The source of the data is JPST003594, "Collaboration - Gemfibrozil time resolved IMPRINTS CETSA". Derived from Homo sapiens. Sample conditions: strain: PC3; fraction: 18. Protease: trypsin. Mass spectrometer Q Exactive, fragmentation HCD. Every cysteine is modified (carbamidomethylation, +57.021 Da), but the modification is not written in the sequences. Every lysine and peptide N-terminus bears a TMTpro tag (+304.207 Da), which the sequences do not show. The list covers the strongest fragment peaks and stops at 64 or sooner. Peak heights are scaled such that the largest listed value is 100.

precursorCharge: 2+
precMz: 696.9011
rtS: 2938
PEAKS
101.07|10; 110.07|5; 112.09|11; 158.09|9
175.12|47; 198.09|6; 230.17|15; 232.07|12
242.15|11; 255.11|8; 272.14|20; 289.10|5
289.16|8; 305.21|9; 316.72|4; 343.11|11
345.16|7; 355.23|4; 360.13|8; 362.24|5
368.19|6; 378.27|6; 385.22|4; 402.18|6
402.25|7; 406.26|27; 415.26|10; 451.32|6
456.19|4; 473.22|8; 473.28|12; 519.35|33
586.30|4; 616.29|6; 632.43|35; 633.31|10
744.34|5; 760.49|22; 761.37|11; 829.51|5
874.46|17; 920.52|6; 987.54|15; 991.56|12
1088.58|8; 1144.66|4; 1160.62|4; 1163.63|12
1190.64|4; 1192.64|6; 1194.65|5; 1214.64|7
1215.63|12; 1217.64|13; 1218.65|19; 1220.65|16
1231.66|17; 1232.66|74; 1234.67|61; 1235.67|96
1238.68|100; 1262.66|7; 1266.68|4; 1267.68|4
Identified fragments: 175.12 [y1 +R] | 289.16 [y2 +N] | 402.25 [y3 +L] | 473.28 [y4 +A] | 633.31 [y5 +C] | 761.37 [y6 +Q] | 874.46 [y7 +L] | 987.54 [y8 +I] | 406.26 [b1 +T] | 519.35 [b2 +I] | 632.43 [b3 +L] | 760.49 [b4 +Q] | 920.52 [b5 +C] | 991.56 [b6 +A] | 158.09 [y1-NH3] | 272.14 [y2-NH3] | 385.22 [y3-NH3] | 616.29 [y5-NH3] | 744.34 [y6-NH3] | 378.27 [a1] | 345.16 [internal CAL] | 355.23 [internal ILQ] | 360.13 [internal QCA] | 402.18 [internal LQC] | 473.22 [internal LQCA] | 101.07 [immonium Q] | 112.09 [immonium R-NH3] | 305.21 [whole tag]
Call: TILQCALNR (99%)
Backbone bonds with an ion: 8 of 8
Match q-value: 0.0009
Stretches of unproven order: none